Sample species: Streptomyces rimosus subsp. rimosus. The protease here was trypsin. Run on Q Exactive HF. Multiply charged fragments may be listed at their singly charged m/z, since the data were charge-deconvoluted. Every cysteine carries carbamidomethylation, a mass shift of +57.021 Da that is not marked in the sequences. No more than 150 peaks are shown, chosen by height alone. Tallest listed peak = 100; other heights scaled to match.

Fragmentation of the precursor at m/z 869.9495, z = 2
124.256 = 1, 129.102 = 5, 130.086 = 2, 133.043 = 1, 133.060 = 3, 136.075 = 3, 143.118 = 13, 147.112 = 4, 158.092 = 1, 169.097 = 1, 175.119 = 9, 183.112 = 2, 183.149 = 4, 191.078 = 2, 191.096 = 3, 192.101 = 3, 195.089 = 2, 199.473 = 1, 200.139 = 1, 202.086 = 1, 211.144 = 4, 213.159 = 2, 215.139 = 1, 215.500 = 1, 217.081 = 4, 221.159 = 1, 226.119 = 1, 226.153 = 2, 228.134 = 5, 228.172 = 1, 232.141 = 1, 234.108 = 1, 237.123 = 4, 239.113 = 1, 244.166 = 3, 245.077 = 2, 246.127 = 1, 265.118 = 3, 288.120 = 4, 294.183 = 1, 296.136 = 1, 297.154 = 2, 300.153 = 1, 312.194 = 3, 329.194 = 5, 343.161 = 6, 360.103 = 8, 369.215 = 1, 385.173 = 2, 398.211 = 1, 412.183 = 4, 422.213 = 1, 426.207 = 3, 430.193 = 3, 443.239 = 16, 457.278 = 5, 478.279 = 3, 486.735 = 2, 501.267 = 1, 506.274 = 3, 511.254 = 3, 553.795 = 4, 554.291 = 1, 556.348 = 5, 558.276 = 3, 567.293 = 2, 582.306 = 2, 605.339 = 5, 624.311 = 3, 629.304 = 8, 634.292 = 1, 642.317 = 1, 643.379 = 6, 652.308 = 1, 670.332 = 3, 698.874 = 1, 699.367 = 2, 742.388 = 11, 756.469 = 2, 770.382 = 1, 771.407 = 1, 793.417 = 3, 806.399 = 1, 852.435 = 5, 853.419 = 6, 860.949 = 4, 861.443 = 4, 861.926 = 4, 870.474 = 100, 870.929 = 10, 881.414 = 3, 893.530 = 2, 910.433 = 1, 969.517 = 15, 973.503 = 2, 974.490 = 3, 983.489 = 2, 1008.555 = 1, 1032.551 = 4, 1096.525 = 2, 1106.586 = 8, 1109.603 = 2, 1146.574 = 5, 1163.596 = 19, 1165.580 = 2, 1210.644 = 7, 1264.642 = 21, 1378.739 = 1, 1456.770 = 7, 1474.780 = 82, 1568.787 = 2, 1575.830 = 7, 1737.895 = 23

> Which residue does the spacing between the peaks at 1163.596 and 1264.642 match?
The separation is 101.046, consistent with threonine (T) at residue mass 101.048.

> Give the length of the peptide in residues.
It contains 16 residues.

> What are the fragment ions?
1474.780 y14
1264.642 y12
1163.596 y11
443.239 y4
969.517 y9
742.388 y7
175.119 y1
1106.586 y10
629.304 y6
1575.830 y15
1456.770 y14-H2O
853.419 y8-NH3
329.194 y3
852.435 y8-H2O
1146.574 y11-NH3
228.134 internal-VQ
605.339 internal-PLTGHV
183.149 internal-PL-CO
237.123 a2
860.949 p-H2O(2+)
553.795 y10(2+)
861.443 p-H2O(2+)+i
211.144 internal-PL
265.118 b2
136.075 Y immonium
478.279 internal-HVQI
312.194 internal-TPL
506.274 internal-PLTGH
624.311 y12-NH3(2+)
426.207 y4-NH3
195.089 internal-GH
582.306 y11(2+)
294.183 internal-TPL-H2O
215.139 internal-LT
296.136 internal-TGH
200.139 internal-VQ-CO
770.382 b7
369.215 internal-PLTG
158.092 y1-NH3
422.213 internal-GHVQ
232.141 y2

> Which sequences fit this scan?
YTPLTGHVQIADNPGR [firm]